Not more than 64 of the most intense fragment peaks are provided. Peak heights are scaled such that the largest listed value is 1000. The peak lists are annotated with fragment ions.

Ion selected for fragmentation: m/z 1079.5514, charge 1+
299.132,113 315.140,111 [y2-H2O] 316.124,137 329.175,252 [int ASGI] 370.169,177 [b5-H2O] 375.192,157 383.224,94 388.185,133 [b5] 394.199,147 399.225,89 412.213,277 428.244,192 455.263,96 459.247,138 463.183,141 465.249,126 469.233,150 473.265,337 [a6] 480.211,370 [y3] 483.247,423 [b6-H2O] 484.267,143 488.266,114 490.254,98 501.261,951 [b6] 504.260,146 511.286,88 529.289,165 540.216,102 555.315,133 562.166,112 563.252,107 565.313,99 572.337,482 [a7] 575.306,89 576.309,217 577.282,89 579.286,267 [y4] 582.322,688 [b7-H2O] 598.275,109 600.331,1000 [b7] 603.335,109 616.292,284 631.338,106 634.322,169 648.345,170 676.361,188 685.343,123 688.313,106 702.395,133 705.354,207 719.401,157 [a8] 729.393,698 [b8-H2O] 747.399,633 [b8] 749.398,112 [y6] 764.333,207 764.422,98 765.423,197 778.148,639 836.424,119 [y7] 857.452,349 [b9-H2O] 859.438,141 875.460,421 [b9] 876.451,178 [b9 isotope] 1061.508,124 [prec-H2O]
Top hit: ATASGIVFQW (confidence 99%)
PTMs: none | Elemental formula: C51H74N12O14 | Calculated monoisotopic mass: 1078.5447 Da | Error: -0.6 ppm | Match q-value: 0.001 | From protein: Secretion-regulating guanine nucleotide exchange factor (SERGEF, Q9UGK8) | Protein's organism: Homo sapiens | Observed mass: 1078.544 Da | Order not shown by the fragments: A1-A3

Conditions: The sample was taken from Homo sapiens. The sample: material: pleural effusion cells; clinical group: epithelioid malignant pleural mesothelioma; extract: HLA class I peptides (W6/32 immunoprecipitation). The samples were not digested with a protease. Mass spectrometer used: Bruker Daltonics timsTOF series.